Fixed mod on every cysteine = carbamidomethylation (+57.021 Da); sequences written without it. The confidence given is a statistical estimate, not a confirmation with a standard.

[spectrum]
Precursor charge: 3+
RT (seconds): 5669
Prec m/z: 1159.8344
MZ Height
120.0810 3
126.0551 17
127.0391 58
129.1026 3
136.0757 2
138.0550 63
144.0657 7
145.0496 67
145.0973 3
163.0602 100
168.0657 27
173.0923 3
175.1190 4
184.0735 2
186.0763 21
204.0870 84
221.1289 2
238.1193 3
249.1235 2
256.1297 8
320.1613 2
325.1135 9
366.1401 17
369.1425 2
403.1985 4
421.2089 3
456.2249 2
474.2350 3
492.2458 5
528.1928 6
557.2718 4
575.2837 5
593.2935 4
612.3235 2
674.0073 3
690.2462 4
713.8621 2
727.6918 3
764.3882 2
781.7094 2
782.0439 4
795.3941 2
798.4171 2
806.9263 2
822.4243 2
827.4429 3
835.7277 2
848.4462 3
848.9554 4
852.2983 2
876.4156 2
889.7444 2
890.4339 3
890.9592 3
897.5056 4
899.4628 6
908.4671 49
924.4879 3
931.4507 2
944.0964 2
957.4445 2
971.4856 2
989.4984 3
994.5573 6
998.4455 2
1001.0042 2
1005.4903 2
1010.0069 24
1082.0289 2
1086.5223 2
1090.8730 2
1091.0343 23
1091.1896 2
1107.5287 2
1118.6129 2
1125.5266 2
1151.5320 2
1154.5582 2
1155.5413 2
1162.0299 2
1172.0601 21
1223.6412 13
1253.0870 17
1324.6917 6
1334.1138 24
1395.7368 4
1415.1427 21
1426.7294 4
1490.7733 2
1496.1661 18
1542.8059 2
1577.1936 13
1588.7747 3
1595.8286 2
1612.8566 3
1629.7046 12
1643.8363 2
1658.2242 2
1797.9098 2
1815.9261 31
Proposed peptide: ATTFATPDAIVHVN(HexNAc2Hex9)R
Certainty: highly likely
Monoisotopic mass: 3476.4711 Da
Share of listed intensity explained: 50%
Bonds covered: 8 of 14
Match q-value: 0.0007
Observed mass: 3476.481 Da
Order not shown by the fragments: A1-T2, T3-F4, P7-A9, V11-V13
Peak labels:
| m/z | ion |
|---|---|
| 120.0810 | immonium F |
| 138.0550 | HexNAc fragment |
| 144.0657 | HexNAc fragment |
| 145.0973 | a2 |
| 168.0657 | HexNAc-2H2O |
| 173.0923 | b2 |
| 175.1190 | y1 |
| 186.0763 | HexNAc-H2O |
| 204.0870 | HexNAc |
| 221.1289 | internal TF-CO |
| 249.1235 | internal TF |
| 256.1297 | b3-H2O |
| 320.1613 | internal TFA |
| 366.1401 | HexHexNAc |
| 403.1985 | b4-H2O |
| 421.2089 | b4 |
| 474.2350 | b5-H2O |
| 492.2458 | b5 |
| 528.1928 | Hex2HexNAc |
| 575.2837 | b6-H2O |
| 593.2935 | b6 |
| 727.6918 | Y3 3+ |
| 781.7094 | Y4 3+ |
| 782.0439 | Y4 3+ iso1 |
| 806.9263 | Y0 2+ |
| 835.7277 | Y5 3+ |
| 876.4156 | b9 |
| 908.4671 | Y1 2+ |
| 971.4856 | b10-H2O |
| 989.4984 | b10 |
| 1010.0069 | Y2 2+ |
| 1091.0343 | Y3 2+ |
| 1172.0601 | Y4 2+ |
| 1253.0870 | Y5 2+ |
| 1324.6917 | b13 |
| 1612.8566 | Y0 |
| 1815.9261 | Y1 |

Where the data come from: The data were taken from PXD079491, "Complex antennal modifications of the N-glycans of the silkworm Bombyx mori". The sample under study is from Bombyx mori. Sample details: extract: HILIC glycopeptide enrichment, trypsin in-solution digest. Enzyme: trypsin. Fragmentation was carried out by HCD, with Q Exactive HF as the instrument.